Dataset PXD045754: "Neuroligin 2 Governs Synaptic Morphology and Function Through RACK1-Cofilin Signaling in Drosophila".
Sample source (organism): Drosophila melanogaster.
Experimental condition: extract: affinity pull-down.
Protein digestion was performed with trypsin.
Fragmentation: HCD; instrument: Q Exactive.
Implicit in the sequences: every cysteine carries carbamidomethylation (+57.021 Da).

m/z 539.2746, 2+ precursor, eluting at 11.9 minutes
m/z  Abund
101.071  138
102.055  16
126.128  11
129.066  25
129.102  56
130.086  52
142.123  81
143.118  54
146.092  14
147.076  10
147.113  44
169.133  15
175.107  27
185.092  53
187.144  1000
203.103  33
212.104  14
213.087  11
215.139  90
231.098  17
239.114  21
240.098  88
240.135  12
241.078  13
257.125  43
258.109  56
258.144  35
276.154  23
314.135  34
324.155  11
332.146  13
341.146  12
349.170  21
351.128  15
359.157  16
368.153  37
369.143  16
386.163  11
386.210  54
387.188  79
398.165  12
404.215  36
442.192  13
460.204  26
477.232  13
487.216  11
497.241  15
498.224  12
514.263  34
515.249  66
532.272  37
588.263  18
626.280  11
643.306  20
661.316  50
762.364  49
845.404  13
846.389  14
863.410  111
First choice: TITTEQQEK
Estimated probability: 0.99
Modified residues: none | Monoisotopic mass: 1076.5350 Da | Intensity explained: 82% | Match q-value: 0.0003 | Observed mass: 1076.535 Da
Annotated peaks: 101.071 Q immonium, 102.055 E immonium, 129.102 y(1)-H2O, 130.086 y(1)-NH3, 147.113 y(1), 175.107 int. TT-CO, 185.092 int. TT-H2O, 187.144 a(2), 203.103 int. TT, 213.087 int. TE-H2O, 215.139 b(2), 231.098 int. TE, 240.098 int. EQ-H2O, 257.125 int. QQ, 258.109 int. EQ, 258.144 y(2)-H2O, 276.154 y(2), 314.135 int. TTE-H2O, 332.146 int. TTE, 341.146 int. TEQ-H2O, 359.157 int. TEQ, 387.188 y(3)-NH3, 404.215 y(3), 460.204 int. TTEQ, 487.216 int. TEQQ, 514.263 y(4)-H2O, 515.249 y(4)-NH3, 532.272 y(4), 643.306 y(5)-H2O, 661.316 y(5), 762.364 y(6), 845.404 y(7)-H2O, 846.389 y(7)-NH3, 863.410 y(7)